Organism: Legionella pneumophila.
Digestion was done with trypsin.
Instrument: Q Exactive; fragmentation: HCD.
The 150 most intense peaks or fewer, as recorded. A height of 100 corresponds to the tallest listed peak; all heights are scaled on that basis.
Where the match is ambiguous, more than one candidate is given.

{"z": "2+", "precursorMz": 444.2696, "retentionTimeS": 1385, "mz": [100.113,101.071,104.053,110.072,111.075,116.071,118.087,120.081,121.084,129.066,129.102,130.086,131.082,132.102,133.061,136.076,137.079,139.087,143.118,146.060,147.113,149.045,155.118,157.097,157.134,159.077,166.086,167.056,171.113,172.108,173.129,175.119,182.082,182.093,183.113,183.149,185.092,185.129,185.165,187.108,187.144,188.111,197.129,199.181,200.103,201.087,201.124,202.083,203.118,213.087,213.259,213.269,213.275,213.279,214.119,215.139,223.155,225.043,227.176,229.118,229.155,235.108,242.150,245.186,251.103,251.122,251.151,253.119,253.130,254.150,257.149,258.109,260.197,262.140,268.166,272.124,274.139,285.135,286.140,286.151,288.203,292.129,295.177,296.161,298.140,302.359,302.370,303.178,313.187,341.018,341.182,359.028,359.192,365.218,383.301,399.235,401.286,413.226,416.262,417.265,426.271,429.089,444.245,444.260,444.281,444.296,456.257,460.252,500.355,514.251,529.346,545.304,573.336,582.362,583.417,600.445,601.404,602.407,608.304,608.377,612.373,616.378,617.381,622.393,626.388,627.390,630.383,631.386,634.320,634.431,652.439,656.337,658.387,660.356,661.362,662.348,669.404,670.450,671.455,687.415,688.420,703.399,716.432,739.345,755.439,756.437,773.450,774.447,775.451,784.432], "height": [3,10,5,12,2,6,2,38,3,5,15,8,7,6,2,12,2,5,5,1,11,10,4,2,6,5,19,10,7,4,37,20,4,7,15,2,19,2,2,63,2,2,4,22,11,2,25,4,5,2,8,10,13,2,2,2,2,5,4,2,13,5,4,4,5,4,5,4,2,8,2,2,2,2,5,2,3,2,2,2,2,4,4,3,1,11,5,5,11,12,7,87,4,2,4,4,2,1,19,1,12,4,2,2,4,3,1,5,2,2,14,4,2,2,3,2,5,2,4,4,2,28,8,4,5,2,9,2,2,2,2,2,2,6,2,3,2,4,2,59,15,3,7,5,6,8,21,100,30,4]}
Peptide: ISASILQR
Probability correct: 0.99
Modifications: none | Theoretical neutral mass: 886.5236 Da | Precursor mass error: +1.2 ppm | Explained intensity: 35% | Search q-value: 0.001 | Protein match: DNA-directed RNA polymerase subunit alpha (rpoA, Q5ZYL8) | Residues: 221-228 | Precursor neutral mass: 886.525 Da
Annotated peaks: 774.447 is y7, 687.415 is y6, 173.129 is a2, 775.451 is y7 iso1, 616.378 is y5, 201.124 is b2, 175.119 is y1, 416.262 is y3, 183.113 is b2-H2O, 688.420 is y6 iso1, 529.346 is y4, 101.071 is immonium Q, 756.437 is y7-H2O, 617.381 is y5 iso1, 254.150 is b3-H2O, 341.182 is b4-H2O, 303.178 is y2, 399.235 is y3-NH3, 359.192 is b4, 286.151 is y2-NH3, 669.404 is y6-H2O, 417.265 is y3 iso1